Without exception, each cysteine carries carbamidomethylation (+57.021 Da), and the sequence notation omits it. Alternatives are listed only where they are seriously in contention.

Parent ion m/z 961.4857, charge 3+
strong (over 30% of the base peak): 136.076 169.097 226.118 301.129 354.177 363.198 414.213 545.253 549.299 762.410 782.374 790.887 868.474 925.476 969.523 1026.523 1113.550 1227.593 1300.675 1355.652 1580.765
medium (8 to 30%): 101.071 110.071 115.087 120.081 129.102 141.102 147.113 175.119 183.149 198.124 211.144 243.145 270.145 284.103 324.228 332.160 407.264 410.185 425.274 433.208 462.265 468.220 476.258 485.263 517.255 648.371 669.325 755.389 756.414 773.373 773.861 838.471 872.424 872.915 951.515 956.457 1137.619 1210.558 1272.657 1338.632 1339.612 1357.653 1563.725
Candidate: YHLMPIITPAYPQQNSTYNVSTSTR [fairly confident]
Chemical formula: C128H196N34O40S | Error: +9.8 ppm | Explained intensity: 44% | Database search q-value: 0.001 | Protein: Poly(A) polymerase gamma (PAPOLG, Q9BWT3) | Taxon: Homo sapiens | Precursor neutral mass: 2881.435 Da | Residues whose order the peaks leave open: Y1-H2, P5-I6, P9-A10, P12-T22, S23-T24
Fragment annotation: 101.071 is imm Q; 110.071 is imm H; 136.076 is imm Y; 175.119 is y1; 270.145 is TPA internal; 301.129 is b2; 324.228 is PII internal; 332.160 is PAY internal; 354.177 is PQQ internal; 363.198 is y3; 414.213 is b3; 425.274 is PIIT internal; 433.208 is TPAY internal; 468.220 is PQQN internal; 476.258 is b8-18^2; 485.263 is b8^2; 517.255 is a4; 545.253 is b4; 755.389 is b6; 868.474 is b7; 951.515 is b8-18; 969.523 is b8; 1137.619 is b10; 1300.675 is b11; 1339.612 is y12-18

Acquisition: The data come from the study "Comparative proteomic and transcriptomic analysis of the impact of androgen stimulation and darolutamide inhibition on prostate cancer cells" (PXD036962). The biological material was derived from Homo sapiens. Experimental condition: strain: VCaP; material: prostate cancer cell line. The proteins underwent trypsin digestion. The fragmentation method was HCD, and the measurements were made on Q Exactive Plus.